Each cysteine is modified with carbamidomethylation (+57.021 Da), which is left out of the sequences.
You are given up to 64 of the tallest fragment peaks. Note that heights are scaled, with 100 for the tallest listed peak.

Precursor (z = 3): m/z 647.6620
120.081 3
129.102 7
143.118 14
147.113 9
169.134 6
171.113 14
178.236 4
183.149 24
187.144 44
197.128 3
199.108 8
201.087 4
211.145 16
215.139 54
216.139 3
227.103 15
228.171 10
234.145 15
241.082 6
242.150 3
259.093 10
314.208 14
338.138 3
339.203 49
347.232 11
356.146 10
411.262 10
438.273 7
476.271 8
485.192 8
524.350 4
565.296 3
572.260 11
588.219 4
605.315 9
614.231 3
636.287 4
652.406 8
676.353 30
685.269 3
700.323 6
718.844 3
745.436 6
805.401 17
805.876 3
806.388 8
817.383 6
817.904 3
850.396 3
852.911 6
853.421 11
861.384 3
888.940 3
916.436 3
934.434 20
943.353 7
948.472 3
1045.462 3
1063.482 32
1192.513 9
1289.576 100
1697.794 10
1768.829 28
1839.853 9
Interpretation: TLVPIQPEEEEAEEISK (99%)
Modifications: none; Intensity explained: 77%; Bond coverage: 15 of 16; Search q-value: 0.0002
Explained peaks:
129.10 y1-H2O
147.11 y1
183.15 internal PI-CO
187.14 a2
197.13 b2-H2O
199.11 internal PE-CO
201.09 internal EA
211.15 internal PI
215.14 b2
227.10 internal PE
234.15 y2
241.08 internal EE-H2O
242.15 internal IQ
259.09 internal EE
314.21 b3
338.14 internal PEE-H2O
339.20 internal PIQ
347.23 y3
356.15 internal PEE
411.26 b4
438.27 internal VPIQ
476.27 y4
485.19 internal PEEE
524.35 b5
565.30 internal PIQPE
605.32 y5
614.23 internal PEEEE
636.29 y11-H2O^2
652.41 b6
676.35 y6
685.27 internal PEEEEA
700.32 y12-H2O^2
805.40 y7
805.88 y14-NH3^2
916.44 y8-H2O
934.43 y8
1045.46 y9-H2O
1063.48 y9
1192.51 y10
1289.58 y11

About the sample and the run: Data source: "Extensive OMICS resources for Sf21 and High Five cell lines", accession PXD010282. The study's record names Spodoptera frugiperda and Trichoplusia ni. The sample: strain: High Five; material: cells; extract: tryptic peptides, high pH reversed-phase prefractionated; method: MaxQuant Andromeda peak list, HCD FTMS. The proteins had been digested by trypsin. The peak lists were processed by MaxQuant, which moves fragments of known charge to their 1+ m/z.